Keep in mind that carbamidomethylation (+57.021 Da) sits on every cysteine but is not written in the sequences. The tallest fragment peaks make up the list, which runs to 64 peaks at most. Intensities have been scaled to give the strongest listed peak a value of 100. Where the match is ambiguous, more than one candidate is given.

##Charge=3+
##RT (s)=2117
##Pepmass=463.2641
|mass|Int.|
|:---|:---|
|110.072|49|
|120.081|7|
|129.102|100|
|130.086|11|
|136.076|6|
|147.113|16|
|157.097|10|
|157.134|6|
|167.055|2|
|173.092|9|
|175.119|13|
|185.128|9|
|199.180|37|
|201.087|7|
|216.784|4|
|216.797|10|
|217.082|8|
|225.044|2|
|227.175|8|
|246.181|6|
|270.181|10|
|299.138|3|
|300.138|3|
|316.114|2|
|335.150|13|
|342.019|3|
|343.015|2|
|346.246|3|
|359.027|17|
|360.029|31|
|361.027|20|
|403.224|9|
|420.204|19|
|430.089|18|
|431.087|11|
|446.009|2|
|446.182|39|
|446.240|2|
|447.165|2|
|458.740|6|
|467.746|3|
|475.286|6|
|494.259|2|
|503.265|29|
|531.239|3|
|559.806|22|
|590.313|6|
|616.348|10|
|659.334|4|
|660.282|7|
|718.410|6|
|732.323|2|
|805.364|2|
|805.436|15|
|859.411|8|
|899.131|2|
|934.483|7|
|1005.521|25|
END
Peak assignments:
y1+: 147.113
y3+: 346.246
y4+: 475.286
y5+: 590.313
y6+: 718.410
y7+: 805.436
y7++: 403.224
y8+: 934.483
y8++: 467.746
y9+: 1005.521
y9++: 503.265
y10++: 559.806
y11++: 616.348
b2+: 157.097
b3+: 270.181
y1-NH3+: 130.086
y8-H2O++: 458.740
y9-H2O++: 494.259
a2+: 129.102
int(IA-CO): 157.134
int(AE-CO): 173.092
int(IA): 185.128
int(II-CO): 199.180
int(AE): 201.087
int(ES): 217.082
int(II): 227.175
int(DEA): 316.114
Top hit: GVIIAESKDEAKK, probability 99%
Theoretical neutral mass: 1386.7718 Da | Precursor error: -1.0 ppm | Share of listed intensity explained: 55% | Bonds covered: 10 of 12 | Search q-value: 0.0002 | Protein match: Phosphoribosylamine--glycine ligase (purD, B9L9E7) | Protein positions: 149-161 | Stretches of unproven order: G1-V2, A11-K12

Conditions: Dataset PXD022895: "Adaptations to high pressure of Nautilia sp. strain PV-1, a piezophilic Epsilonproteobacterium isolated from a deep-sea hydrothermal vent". Species of origin: Nautilia sp. PV-1. The sample: strain: PV-1; material: cells; genome: NZ_CP026530. Proteolysis: trypsin. Spectra from Q Exactive HF.